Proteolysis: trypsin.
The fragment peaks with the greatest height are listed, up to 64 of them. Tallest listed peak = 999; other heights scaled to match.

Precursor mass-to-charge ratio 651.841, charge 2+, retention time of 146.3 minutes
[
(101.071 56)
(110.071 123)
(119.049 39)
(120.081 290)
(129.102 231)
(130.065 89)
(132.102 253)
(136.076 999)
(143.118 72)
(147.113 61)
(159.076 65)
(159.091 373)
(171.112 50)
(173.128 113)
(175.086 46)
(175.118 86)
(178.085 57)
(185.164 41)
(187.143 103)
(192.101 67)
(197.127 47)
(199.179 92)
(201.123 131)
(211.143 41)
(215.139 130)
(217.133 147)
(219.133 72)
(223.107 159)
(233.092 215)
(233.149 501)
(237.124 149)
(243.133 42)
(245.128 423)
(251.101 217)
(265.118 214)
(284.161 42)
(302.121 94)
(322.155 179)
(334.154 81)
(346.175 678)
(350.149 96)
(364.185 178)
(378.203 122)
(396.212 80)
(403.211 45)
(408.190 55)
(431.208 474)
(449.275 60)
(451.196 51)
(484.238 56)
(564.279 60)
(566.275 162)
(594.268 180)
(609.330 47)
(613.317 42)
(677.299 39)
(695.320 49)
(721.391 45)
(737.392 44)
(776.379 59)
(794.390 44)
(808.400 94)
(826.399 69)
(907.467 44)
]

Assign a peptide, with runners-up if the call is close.
YSLLPFWYTL 99%

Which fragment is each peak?
120.081: imm. F | 132.102: y1 | 136.076: imm. Y | 159.091: imm. W | 173.128: int. SL-CO | 201.123: int. SL | 211.143: int. LP | 215.139: y2-H2O | 217.133: int. PF-CO | 223.107: a2 | 233.092: b2-H2O | 233.149: y2 | 237.124: int. YT-CO | 245.128: int. PF | 251.101: b2 | 265.118: int. YT | 322.155: int. WY-CO | 334.154: int. FW | 346.175: b3-H2O | 350.149: int. WY | 364.185: b3 | 378.203: y3-H2O | 396.212: y3 | 431.208: int. PFW | 451.196: int. WYT | 564.279: y4-H2O | 594.268: int. PFWY | 695.320: int. PFWYT | 721.391: b6 | 808.400: y6-H2O | 907.467: b7

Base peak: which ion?
mz=136.076; ion=imm. Y; description=the immonium ion of tyrosine

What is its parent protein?
Neutral alpha-glucosidase AB (Ganab, Q8BHN3), residues 705 to 714.

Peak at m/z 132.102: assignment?
The signal at m/z 132.102 is annotated y1: the last residue (L), charge 1+.

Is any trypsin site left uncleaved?
None present.